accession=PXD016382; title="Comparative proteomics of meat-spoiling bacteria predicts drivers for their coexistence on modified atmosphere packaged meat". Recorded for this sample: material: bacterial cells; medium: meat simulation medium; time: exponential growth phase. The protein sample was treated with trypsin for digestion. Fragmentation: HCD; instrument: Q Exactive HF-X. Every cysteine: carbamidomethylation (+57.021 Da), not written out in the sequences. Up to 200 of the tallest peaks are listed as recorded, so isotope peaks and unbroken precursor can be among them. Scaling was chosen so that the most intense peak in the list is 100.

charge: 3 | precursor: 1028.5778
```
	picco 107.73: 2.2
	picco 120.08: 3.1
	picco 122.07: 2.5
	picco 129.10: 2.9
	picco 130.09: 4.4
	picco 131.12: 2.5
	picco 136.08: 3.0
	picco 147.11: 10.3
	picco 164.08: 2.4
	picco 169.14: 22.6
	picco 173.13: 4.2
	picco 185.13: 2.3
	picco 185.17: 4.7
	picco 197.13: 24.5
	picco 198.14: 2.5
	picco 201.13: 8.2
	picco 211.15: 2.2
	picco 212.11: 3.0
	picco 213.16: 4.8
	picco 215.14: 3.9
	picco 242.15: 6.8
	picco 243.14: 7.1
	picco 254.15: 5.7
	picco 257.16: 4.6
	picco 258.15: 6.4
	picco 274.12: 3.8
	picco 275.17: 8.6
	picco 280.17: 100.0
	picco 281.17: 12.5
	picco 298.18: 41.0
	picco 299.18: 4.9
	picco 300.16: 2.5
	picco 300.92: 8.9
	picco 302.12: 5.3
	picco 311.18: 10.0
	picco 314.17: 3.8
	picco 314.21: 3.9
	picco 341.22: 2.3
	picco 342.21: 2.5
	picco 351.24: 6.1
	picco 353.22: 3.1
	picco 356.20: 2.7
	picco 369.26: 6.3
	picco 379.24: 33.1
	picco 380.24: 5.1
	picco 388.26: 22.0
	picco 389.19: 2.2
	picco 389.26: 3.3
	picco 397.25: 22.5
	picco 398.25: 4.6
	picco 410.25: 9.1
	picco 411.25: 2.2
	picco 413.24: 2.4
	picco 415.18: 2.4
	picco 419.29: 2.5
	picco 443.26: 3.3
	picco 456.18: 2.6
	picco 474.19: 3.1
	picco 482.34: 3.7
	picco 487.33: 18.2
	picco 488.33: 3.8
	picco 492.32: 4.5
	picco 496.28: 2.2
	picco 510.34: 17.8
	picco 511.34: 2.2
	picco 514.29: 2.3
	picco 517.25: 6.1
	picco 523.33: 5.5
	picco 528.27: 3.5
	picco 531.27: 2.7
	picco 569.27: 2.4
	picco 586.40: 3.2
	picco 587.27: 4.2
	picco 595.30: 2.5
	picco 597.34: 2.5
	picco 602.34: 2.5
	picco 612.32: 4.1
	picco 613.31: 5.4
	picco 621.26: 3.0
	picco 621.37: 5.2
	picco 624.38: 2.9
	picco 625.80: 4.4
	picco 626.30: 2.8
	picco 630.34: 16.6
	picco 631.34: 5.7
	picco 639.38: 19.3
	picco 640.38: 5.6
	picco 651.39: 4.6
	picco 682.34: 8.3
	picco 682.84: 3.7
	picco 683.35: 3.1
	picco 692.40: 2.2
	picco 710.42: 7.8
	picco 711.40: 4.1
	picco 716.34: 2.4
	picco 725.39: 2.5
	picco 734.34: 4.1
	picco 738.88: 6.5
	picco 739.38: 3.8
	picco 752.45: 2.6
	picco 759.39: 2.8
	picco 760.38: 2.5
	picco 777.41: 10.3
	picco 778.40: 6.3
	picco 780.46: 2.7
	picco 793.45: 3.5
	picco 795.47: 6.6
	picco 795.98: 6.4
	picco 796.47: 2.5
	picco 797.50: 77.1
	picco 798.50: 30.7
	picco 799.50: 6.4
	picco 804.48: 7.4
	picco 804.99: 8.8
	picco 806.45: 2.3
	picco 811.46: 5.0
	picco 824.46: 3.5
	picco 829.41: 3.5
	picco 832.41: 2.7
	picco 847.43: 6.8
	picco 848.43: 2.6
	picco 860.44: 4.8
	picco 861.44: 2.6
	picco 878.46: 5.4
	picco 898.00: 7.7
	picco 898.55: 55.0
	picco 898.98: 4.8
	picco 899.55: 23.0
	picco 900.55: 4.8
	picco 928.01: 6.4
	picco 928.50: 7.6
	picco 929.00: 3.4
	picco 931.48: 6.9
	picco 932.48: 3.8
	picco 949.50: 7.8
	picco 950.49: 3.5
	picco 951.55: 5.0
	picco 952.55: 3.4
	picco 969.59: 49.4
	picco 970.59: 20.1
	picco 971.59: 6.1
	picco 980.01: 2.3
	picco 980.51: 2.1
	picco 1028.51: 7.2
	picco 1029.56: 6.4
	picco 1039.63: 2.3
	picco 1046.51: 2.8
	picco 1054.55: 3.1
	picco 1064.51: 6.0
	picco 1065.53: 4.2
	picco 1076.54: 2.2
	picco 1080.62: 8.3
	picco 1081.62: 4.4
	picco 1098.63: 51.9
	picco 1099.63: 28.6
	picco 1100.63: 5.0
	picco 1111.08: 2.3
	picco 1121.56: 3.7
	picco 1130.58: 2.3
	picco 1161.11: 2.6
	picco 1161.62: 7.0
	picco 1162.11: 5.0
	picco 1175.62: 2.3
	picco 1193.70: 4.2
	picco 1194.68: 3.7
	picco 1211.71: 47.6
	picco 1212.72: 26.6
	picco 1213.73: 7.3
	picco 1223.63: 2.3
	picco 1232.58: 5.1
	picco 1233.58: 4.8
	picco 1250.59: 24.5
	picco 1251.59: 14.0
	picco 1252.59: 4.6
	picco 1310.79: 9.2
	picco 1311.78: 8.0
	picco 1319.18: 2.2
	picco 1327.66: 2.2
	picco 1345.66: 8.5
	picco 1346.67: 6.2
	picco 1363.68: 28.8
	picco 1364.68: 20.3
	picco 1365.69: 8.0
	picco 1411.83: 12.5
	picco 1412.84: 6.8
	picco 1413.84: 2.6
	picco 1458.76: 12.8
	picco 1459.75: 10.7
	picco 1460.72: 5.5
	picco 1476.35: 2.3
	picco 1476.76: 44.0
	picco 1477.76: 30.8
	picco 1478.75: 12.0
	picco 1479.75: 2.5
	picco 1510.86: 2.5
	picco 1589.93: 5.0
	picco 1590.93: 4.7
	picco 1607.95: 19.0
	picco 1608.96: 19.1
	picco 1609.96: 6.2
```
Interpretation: VGMTQIFTAN(+0.98)GELIPVTVIEATPNVVLQK [confident]
Monoisotopic mass: 3082.6624 Da | Share of listed intensity explained: 76%
Explained peaks: 120.08 is immonium F; 129.10 is a2; 130.09 is y1-NH3; 147.11 is y1; 169.14 is internal PV-CO; 173.13 is internal VT-CO; 185.17 is internal VI-CO; 197.13 is internal PV; 198.14 is internal PV+i; 201.13 is internal VT; 211.15 is internal IP; 212.11 is internal PN; 213.16 is internal VI; 215.14 is internal EL-CO; 242.15 is internal QI; 243.14 is internal EL; 257.16 is y2-H2O; 258.15 is y2-NH3; 275.17 is y2; 280.17 is internal PVT-H2O; 281.17 is internal PVT-H2O+i; 298.18 is internal PVT; 299.18 is internal PVT+i; 311.18 is internal PNV; 314.17 is internal IEA; 314.21 is internal TVI; 341.22 is internal VLQ; 342.21 is internal VIE; 388.26 is y3; 389.19 is b4; 389.26 is y3+i; 397.25 is internal PVTV; 398.25 is internal PVTV+i; 410.25 is internal PNVV; 411.25 is internal PNVV+i; 443.26 is internal TVIE; 487.33 is y4; 488.33 is y4+i; 510.34 is internal PVTVI; 511.34 is internal PVTVI+i; 517.25 is b5; 523.33 is internal PNVVL; 586.40 is y5; 602.34 is a6; 613.31 is b6-NH3; 630.34 is b6; 631.34 is b6+i; 639.38 is internal PVTVIE; 640.38 is internal PVTVIE+i; 651.39 is internal PNVVLQ; 777.41 is b7; 795.47 is y15-H2O(2+); 795.98 is y15-H2O(2+)+i; 796.47 is y15-H2O(2+)+2i; 797.50 is y7; 798.50 is y7+i; 799.50 is y7+2i; 804.48 is y15(2+); 804.99 is y15(2+)+i; 860.44 is b8-H2O; 861.44 is b8-H2O+i; 878.46 is b8; 898.55 is y8; 899.55 is y8+i; 900.55 is y8+2i; 931.48 is b9-H2O; 949.50 is b9; 969.59 is y9; 970.59 is y9+i; 971.59 is y9+2i; 1046.51 is b10-H2O; 1080.62 is y10-H2O; 1081.62 is y10-H2O+i; 1098.63 is y10; 1099.63 is y10+i; 1100.63 is y10+2i; 1193.70 is y11-H2O; 1194.68 is y11-NH3; 1211.71 is y11; 1212.72 is y11+i; 1213.73 is y11+2i; 1232.58 is b12-H2O; 1233.58 is b12-H2O+i; 1250.59 is b12; 1251.59 is b12+i; 1252.59 is b12+2i; 1310.79 is y12; 1311.78 is y12+i; 1345.66 is b13-H2O; 1346.67 is b13-H2O+i; 1363.68 is b13; 1364.68 is b13+i; 1411.83 is y13; 1412.84 is y13+i; 1413.84 is y13+2i; 1458.76 is b14-H2O; 1476.76 is b14; 1477.76 is b14+i; 1478.75 is b14+2i; 1479.75 is b14+3i; 1607.95 is y15; 1608.96 is y15+i; 1609.96 is y15+2i